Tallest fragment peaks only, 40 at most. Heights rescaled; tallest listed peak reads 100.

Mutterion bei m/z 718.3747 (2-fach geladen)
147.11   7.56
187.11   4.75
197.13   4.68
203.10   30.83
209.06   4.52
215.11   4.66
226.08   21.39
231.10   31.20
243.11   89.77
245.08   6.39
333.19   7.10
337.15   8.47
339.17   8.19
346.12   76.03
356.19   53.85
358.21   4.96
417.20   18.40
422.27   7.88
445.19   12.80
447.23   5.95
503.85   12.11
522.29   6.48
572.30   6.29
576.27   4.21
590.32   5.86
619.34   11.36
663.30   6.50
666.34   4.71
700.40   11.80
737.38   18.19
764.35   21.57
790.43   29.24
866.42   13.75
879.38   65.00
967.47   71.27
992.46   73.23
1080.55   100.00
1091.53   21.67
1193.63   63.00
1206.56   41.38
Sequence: NQIITEAEDFKK (prob. 0.99)
Mods: none | Formula: C63H102N16O22 | Theoretical neutral mass: 1434.7355 Da | Intensity explained: 53% | Precursor neutral mass: 1434.735 Da | Residues the ladder does not order: N1-Q2, E8-D9, F10-K11
Interpreted peaks: y9 = 1080.55, b2 = 243.11, y8 = 967.47, y10 = 1193.63, b3 = 356.19, int. TE = 231.10, int. TE-CO = 203.10, b2-NH3 = 226.08, y6 = 737.38, y7 = 866.42, b3-NH3 = 339.17, y3 = 422.27, y1 = 147.11, int. ED = 245.08, y5 = 666.34

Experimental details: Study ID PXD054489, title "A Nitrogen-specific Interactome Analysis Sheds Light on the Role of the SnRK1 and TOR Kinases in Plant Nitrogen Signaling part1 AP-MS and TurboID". Sample source (organism): Arabidopsis thaliana. Sample details: strain: PSB-D cell culture; material: cell suspension culture cells. The enzyme used for digestion was trypsin. Acquisition instrument: Q Exactive.